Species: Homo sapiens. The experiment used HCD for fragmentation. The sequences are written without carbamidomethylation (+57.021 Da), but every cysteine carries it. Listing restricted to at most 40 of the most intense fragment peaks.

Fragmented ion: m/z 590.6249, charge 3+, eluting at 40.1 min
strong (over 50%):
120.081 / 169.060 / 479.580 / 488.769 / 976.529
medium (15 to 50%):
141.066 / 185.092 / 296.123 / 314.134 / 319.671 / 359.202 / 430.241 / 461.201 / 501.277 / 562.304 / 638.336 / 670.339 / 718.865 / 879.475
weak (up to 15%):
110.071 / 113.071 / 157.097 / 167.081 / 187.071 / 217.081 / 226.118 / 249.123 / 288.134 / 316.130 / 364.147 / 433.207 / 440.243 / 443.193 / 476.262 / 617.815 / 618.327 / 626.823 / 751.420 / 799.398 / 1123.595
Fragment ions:
y3 +PSR	359.202
y4 +A	430.241
y5 +A	501.277
y6 +H	638.336
y6²⁺	319.671
y7 +L	751.420
y9 +GA	879.475
y9²⁺	440.243
y10 +P	976.529
y10²⁺	488.769
y11 +F	1123.595
y11²⁺	562.304
y12²⁺ +E	626.823
y13²⁺ +S	670.339
y14²⁺ +P	718.865
y14³⁺	479.580
b2 +(+42.01)-SG	187.071
y12-H2O²⁺	617.815
b2-H2O	169.060
b3-H2O	316.130
internal PS-CO	157.097
internal PS-H2O	167.081
internal PS	185.092
internal SE	217.081
internal PGA	226.118
internal PSE-H2O	296.123
internal PSE	314.134
internal SEF	364.147
internal FPSE	461.201
internal PGALH	476.262
imm. H	110.071
imm. F	120.081
Interpretation: (+42.01)-SGFPSEFPGALHAAPSR
Reliability: 99%
Calculated monoisotopic mass: 1768.8533 Da
Share of listed intensity explained: 91%
Bond coverage: 12 of 16
Order taken from the database: S1-G2, G9-A10, P15-R17